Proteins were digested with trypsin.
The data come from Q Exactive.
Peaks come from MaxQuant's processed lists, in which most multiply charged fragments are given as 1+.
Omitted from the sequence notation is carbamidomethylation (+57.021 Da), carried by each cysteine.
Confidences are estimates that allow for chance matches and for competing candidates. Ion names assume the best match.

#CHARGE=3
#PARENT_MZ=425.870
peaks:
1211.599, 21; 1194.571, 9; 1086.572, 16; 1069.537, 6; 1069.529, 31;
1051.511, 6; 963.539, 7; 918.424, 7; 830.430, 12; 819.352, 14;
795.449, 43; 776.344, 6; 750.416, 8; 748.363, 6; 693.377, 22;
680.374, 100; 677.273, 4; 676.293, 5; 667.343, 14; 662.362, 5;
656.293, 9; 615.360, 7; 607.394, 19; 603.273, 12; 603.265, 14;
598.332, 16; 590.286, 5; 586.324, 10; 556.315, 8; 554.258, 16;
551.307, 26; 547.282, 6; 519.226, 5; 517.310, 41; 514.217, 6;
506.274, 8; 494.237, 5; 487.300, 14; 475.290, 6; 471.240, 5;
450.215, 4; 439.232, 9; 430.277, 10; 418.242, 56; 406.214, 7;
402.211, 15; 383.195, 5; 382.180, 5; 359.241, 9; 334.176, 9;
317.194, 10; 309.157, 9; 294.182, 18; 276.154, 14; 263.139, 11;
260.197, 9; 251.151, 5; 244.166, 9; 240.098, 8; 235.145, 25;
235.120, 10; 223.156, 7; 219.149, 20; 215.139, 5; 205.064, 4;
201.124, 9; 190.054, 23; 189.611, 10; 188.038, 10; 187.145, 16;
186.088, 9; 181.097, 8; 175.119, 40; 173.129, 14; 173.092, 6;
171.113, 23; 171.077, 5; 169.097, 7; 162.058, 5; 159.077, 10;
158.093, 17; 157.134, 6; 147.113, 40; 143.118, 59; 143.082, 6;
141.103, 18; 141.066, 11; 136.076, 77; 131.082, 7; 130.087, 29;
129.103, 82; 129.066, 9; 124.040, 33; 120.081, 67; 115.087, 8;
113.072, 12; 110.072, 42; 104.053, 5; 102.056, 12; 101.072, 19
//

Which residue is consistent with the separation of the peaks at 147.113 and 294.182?
With a residue mass of 147.068, phenylalanine (F) matches the gap of 147.069.

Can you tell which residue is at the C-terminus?
Lysine, K.

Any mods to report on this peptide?
Yes, it carries acetylation on the N-terminus and oxidation on M1.

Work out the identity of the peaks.
147.113 -> y1; 294.182 -> y2; 556.315 -> y4; 693.377 -> y5; 830.430 -> y6; 190.054 -> b1; 129.103 -> y1-H2O; 130.087 -> y1-NH3; 471.240 -> y7-NH3++; 1069.529 -> y8-NH3; 656.293 -> b5-CH4SO; 819.352 -> b6-CH4SO; 918.424 -> b7-CH4SO; 162.058 -> a1; 101.072 -> imm(Q); 104.053 -> imm(M); 110.072 -> imm(H); 120.081 -> imm(F); 136.076 -> imm(Y)

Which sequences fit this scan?
[Acetyl]-M[Oxidation]QQHHYVFK
Conf.: secure

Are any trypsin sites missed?
None.

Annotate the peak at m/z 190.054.
The signal at m/z 190.054 corresponds to b1, namely the first residue (M), charge 1+.